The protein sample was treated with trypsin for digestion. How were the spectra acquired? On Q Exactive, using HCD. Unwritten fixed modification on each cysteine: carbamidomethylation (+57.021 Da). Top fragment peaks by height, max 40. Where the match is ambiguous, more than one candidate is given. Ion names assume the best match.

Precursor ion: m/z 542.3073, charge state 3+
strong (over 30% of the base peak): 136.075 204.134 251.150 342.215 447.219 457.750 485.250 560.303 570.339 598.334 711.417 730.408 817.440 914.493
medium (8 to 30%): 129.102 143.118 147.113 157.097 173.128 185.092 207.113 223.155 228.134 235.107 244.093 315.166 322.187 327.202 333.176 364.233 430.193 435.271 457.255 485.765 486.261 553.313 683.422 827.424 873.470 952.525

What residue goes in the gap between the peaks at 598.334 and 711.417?
That is a gap of 113.083, so it matches leucine or isoleucine (L/I) (residue mass 113.084).

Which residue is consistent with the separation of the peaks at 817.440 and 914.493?
Gap 97.053: proline (P), residue mass 97.053.

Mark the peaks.
| m/z | ion |
|---|---|
| 147.11 | y1 +K |
| 204.13 | y2 +G |
| 333.18 | y3 +E |
| 447.22 | y4 +N |
| 560.30 | y5 +L |
| 730.41 | y7 +GI |
| 817.44 | y8 +S |
| 914.49 | y9 +P |
| 457.75 | y9++ |
| 235.11 | b2 +YA |
| 485.25 | b4 +LH |
| 598.33 | b5 +L |
| 711.42 | b6 +I |
| 952.53 | b9 +PSG |
| 129.10 | y1-H2O |
| 315.17 | y3-H2O |
| 430.19 | y4-NH3 |
| 207.11 | a2 |
| 457.26 | a4 |
| 570.34 | a5 |
| 683.42 | a6 |
| 157.10 | int(PS-CO) |
| 185.09 | int(PS) |
| 223.16 | int(LH-CO) |
| 228.13 | int(LN) |
| 244.09 | int(NE) |
| 251.15 | int(LH) |
| 322.19 | int(ALH) |
| 364.23 | int(LHL) |
| 435.27 | int(ALHL) |
| 136.08 | immonium Y |

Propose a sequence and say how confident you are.
YALHLIPSGILNEGK
Confidence in the match: 99%

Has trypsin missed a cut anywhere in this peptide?
Zero missed sites.

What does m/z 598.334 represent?
It is b5 at m/z 598.334: the first 5 residues (YALHL), charge 1+.